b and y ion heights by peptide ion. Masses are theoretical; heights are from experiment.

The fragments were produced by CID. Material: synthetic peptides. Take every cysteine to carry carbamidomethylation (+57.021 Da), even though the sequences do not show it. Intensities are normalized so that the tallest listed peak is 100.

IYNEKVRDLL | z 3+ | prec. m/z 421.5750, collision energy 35
<peaks>
  mz 132.102 intens 1 y1
  mz 245.186 intens 1 y2
  mz 277.155 intens 4 b2
  mz 308.195 intens 1 y5^2
  mz 324.671 intens 1 b5^2
  mz 360.213 intens 1 y3
  mz 372.242 intens 1 y6^2
  mz 374.205 intens 1 b6^2
  mz 391.198 intens 1 b3
  mz 436.764 intens 1 y7^2
  mz 452.256 intens 1 b7^2
  mz 493.785 intens 37 y8^2
  mz 509.769 intens 4 b8^2
  mz 516.314 intens 1 y4
  mz 520.240 intens 1 b4
  mz 566.311 intens 3 b9^2
  mz 575.317 intens 100 y9^2
  mz 615.382 intens 1 y5
  mz 648.335 intens 1 b5
  mz 743.477 intens 1 y6
  mz 872.520 intens 1 y7
  mz 986.563 intens 1 y8
  mz 1018.532 intens 1 b8
</peaks>

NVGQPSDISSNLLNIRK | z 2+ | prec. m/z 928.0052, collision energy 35
<peaks>
  mz 271.140 intens 1 b3
  mz 303.214 intens 3 y2
  mz 399.199 intens 8 b4
  mz 416.298 intens 4 y3
  mz 479.296 intens 1 y8^2
  mz 496.251 intens 2 b5
  mz 530.341 intens 12 y4
  mz 579.354 intens 4 y10^2
  mz 583.283 intens 2 b6
  mz 636.867 intens 2 y11^2
  mz 643.425 intens 12 y5
  mz 680.383 intens 2 y12^2
  mz 698.310 intens 9 b7
  mz 728.910 intens 75 y13^2
  mz 756.509 intens 7 y6
  mz 811.394 intens 8 b8
  mz 821.450 intens 45 y15^2
  mz 854.952 intens 15 b16^2
  mz 870.552 intens 17 y7
  mz 870.984 intens 17 y16^2
  mz 898.427 intens 15 b9
  mz 957.584 intens 10 y8
  mz 985.458 intens 2 b10
  mz 1044.616 intens 37 y9
  mz 1099.501 intens 2 b11
  mz 1157.700 intens 44 y10
  mz 1212.585 intens 5 b12
  mz 1272.727 intens 6 y11
  mz 1325.670 intens 5 b13
  mz 1359.759 intens 4 y12
  mz 1439.713 intens 12 b14
  mz 1456.812 intens 100 y13
  mz 1552.797 intens 4 b15
  mz 1584.870 intens 1 y14
  mz 1641.892 intens 5 y15
  mz 1708.898 intens 2 b16
</peaks>

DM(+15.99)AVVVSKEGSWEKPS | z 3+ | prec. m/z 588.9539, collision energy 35
<peaks>
  mz 203.103 intens 4 y2
  mz 263.070 intens 13 b2
  mz 323.663 intens 2 y5^2
  mz 331.198 intens 2 y3
  mz 334.107 intens 19 b3
  mz 367.179 intens 1 y6^2
  mz 395.690 intens 1 y7^2
  mz 423.723 intens 1 b8^2
  mz 433.175 intens 20 b4
  mz 460.211 intens 4 y8^2
  mz 460.240 intens 4 y4
  mz 488.244 intens 4 b9^2
  mz 516.755 intens 3 b10^2
  mz 524.259 intens 7 y9^2
  mz 532.244 intens 12 b5
  mz 567.775 intens 24 y10^2
  mz 617.309 intens 24 y11^2
  mz 631.312 intens 5 b6
  mz 646.320 intens 5 y5
  mz 653.311 intens 1 b12^2
  mz 666.843 intens 76 y12^2
  mz 716.378 intens 50 y13^2
  mz 717.832 intens 13 b13^2
  mz 718.344 intens 5 b7
  mz 733.352 intens 2 y6
  mz 751.896 intens 100 y14^2
  mz 781.880 intens 2 b14^2
  mz 790.373 intens 4 y7
  mz 825.414 intens 1 y15^2
  mz 830.406 intens 3 b15^2
  mz 846.439 intens 1 b8
  mz 919.416 intens 2 y8
  mz 975.482 intens 1 b9
  mz 1032.503 intens 1 b10
  mz 1047.510 intens 1 y9
  mz 1119.535 intens 1 b11
  mz 1134.543 intens 1 y10
  mz 1233.611 intens 1 y11
  mz 1305.614 intens 1 b12
  mz 1434.657 intens 1 b13
</peaks>

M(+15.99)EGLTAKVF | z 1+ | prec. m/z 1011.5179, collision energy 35
<peaks>
  mz 334.107 intens 4 b3
  mz 393.250 intens 5 y3
  mz 447.191 intens 4 b4
  mz 464.287 intens 4 y4
  mz 548.238 intens 5 b5
  mz 565.334 intens 5 y5
  mz 619.276 intens 14 b6
  mz 678.419 intens 1 y6
  mz 735.440 intens 11 y7
  mz 747.371 intens 19 b7
  mz 846.439 intens 100 b8
  mz 864.483 intens 2 y8
</peaks>

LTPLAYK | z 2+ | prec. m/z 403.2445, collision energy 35
<peaks>
  mz 147.113 intens 20 y1
  mz 215.139 intens 38 b2
  mz 296.179 intens 30 y5^2
  mz 310.176 intens 3 y2
  mz 312.192 intens 4 b3
  mz 346.703 intens 44 y6^2
  mz 381.213 intens 22 y3
  mz 494.297 intens 6 y4
  mz 591.350 intens 100 y5
  mz 659.376 intens 18 b6
  mz 692.398 intens 14 y6
</peaks>

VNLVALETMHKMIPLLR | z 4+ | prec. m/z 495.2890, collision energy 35
<peaks>
  mz 144.605 intens 1 y2^2
  mz 175.119 intens 2 y1
  mz 201.147 intens 1 y3^2
  mz 214.119 intens 19 b2
  mz 249.674 intens 12 y4^2
  mz 288.203 intens 2 y2
  mz 306.216 intens 1 y5^2
  mz 327.203 intens 11 b3
  mz 336.544 intens 1 y8^3
  mz 371.736 intens 1 y6^2
  mz 380.224 intens 2 y9^3
  mz 401.287 intens 3 y3
  mz 412.897 intens 1 b11^3
  mz 413.907 intens 6 y10^3
  mz 426.271 intens 4 b4
  mz 435.783 intens 2 y7^2
  mz 498.340 intens 9 y4
  mz 504.313 intens 1 y8^2
  mz 518.295 intens 52 y13^3
  mz 526.623 intens 2 b14^3
  mz 551.318 intens 57 y14^3
  mz 554.795 intens 1 b10^2
  mz 564.318 intens 2 b15^3
  mz 569.833 intens 3 y9^2
  mz 589.012 intens 100 y15^3
  mz 602.012 intens 1 b16^3
  mz 610.392 intens 3 b6
  mz 611.424 intens 3 y5
  mz 620.357 intens 12 y10^2
  mz 684.362 intens 2 b12^2
  mz 684.878 intens 13 y11^2
  mz 739.435 intens 1 b7
  mz 740.904 intens 3 b13^2
  mz 741.420 intens 13 y12^2
  mz 742.464 intens 6 y6
  mz 776.939 intens 21 y13^2
  mz 789.431 intens 1 b14^2
  mz 826.473 intens 6 y14^2
  mz 840.483 intens 1 b8
  mz 845.973 intens 1 b15^2
  mz 870.559 intens 1 y7
  mz 902.515 intens 1 b16^2
  mz 1007.618 intens 1 y8
  mz 1236.677 intens 1 b11
</peaks>

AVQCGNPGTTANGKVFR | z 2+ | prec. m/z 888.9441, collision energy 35
<peaks>
  mz 299.171 intens 3 b3
  mz 322.187 intens 2 y2
  mz 421.256 intens 8 y3
  mz 459.202 intens 4 b4
  mz 497.277 intens 3 y9^2
  mz 516.224 intens 5 b5
  mz 525.788 intens 5 y10^2
  mz 549.351 intens 2 y4
  mz 574.315 intens 9 y11^2
  mz 606.372 intens 7 y5
  mz 630.266 intens 10 b6
  mz 631.336 intens 5 y12^2
  mz 720.415 intens 15 y6
  mz 727.319 intens 6 b7
  mz 728.354 intens 7 b15^2
  mz 739.862 intens 15 y14^2
  mz 784.341 intens 17 b8
  mz 791.452 intens 10 y7
  mz 801.888 intens 50 b16^2
  mz 803.891 intens 31 y15^2
  mz 853.426 intens 30 y16^2
  mz 892.500 intens 2 y8
  mz 986.436 intens 2 b10
  mz 993.548 intens 9 y9
  mz 1050.569 intens 9 y10
  mz 1057.473 intens 2 b11
  mz 1147.622 intens 100 y11
  mz 1171.516 intens 2 b12
  mz 1261.665 intens 8 y12
  mz 1318.686 intens 14 y13
  mz 1356.632 intens 2 b14
  mz 1455.701 intens 5 b15
  mz 1478.717 intens 8 y14
  mz 1602.769 intens 12 b16
</peaks>